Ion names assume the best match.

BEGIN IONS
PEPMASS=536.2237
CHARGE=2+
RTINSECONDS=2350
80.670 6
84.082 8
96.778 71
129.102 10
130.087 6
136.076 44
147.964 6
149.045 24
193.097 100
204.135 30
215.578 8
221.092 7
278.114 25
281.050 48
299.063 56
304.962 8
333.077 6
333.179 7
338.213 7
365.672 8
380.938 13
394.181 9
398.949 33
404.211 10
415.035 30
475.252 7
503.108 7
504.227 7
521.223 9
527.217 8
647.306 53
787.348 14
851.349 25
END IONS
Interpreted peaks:
204.14 y2+ +GK
333.18 y3+ +E
404.21 y4+ +A
475.25 y5+ +A
647.31 y7+ +GD
851.35 y9+ +GM[+15.9949]
221.09 b2+ +GY
278.11 b3+ +G
129.10 y1-H2O+
130.09 y1-NH3+
193.10 a2+
504.23 parent-CH4SO++
527.22 parent-H2O++
84.08 imm. K-NH3
136.08 imm. Y
Match: GYGM[+15.9949]GDAAEGK
Certainty: 99%
Modified residues: oxidation on M4
Calculated monoisotopic mass: 1070.4339 Da
Precursor mass error: -1.0 ppm
Backbone bonds with an ion: 7 of 10
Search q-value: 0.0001
Source protein: Pyruvate dehydrogenase E1 component (aceE, P0AFG9)
Protein positions: 394-404
Species: Escherichia coli

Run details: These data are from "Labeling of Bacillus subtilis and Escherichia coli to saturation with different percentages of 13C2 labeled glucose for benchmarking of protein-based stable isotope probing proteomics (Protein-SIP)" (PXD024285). Organisms in this study: Escherichia coli and Bacillus subtilis subsp. subtilis 6051-HGW. Recorded for this sample: strain: K12; material: cells; medium: M9 minimal medium with glucose; treatment: glucose-2-13C labeling; dose: 0% 13C2 glucose (natural abundance). Protein digestion was performed with trypsin. How were the spectra acquired? On Q Exactive Plus, using HCD.